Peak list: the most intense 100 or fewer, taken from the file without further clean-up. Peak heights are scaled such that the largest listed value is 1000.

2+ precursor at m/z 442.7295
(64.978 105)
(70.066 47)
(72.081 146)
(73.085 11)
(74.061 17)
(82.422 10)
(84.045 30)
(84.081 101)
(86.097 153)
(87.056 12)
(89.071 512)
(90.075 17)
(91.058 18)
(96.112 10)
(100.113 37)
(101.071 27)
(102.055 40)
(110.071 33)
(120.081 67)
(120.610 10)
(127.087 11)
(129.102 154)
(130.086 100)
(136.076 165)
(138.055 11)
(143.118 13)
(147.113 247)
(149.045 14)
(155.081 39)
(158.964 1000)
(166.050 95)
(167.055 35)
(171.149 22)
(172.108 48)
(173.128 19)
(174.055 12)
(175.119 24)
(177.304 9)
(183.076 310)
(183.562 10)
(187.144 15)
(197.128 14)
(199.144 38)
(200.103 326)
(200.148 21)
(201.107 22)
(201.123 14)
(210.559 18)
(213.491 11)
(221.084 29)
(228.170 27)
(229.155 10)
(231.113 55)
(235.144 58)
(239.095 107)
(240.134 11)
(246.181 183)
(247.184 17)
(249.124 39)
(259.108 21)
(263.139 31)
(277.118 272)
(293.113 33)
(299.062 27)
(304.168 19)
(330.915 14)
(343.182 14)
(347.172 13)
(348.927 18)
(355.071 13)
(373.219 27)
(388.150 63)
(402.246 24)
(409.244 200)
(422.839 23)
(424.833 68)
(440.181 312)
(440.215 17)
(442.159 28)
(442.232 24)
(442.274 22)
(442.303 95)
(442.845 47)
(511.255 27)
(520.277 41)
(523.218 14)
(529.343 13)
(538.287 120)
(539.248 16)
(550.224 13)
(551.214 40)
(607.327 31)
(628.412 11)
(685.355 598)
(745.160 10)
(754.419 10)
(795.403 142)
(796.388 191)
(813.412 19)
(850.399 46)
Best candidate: AQFEYVK, 99%
Modifications: none
Elemental formula: C42H61N9O12
Bonds covered: 6 of 6
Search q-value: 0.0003
Protein: 50S ribosomal protein L3 (rpl3p, A0A060HGI5)
Residues: 171-177
Organism: Nitrososphaera viennensis
Neutral mass: 883.444 Da
Residues whose order the peaks leave open: none
Matched peaks:
72.081  immonium V
73.085  immonium V 13C
84.045  immonium E-H2O
84.081  immonium K-NH3
101.071  immonium Q
102.055  immonium E
120.081  immonium F
129.102  y1-H2O
130.086  y1-NH3
136.076  immonium Y
147.113  y1
172.108  a2
183.076  b2-NH3
200.103  b2
201.107  b2 13C
228.170  y2-H2O
229.155  y2-NH3
235.144  int. YV-CO
246.181  y2
247.184  y2 13C
249.124  int. FE-CO
259.108  int. FE-H2O
263.139  int. YV
277.118  int. FE
293.113  int. EY
343.182  y5(2+)
347.172  b3
409.244  y3
440.181  int. FEY
520.277  y4-H2O
538.287  y4
539.248  int. FEYV
685.355  y5
795.403  y6-H2O
796.388  y6-NH3
813.412  y6

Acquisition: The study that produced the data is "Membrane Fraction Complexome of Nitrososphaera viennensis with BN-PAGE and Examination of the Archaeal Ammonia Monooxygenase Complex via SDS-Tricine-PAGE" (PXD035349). Sample organism: Nitrososphaera viennensis EN76. Cleaved with trypsin. Measured on Q Exactive HF. Fragments with a clear isotope pattern were recalculated as singly charged ions.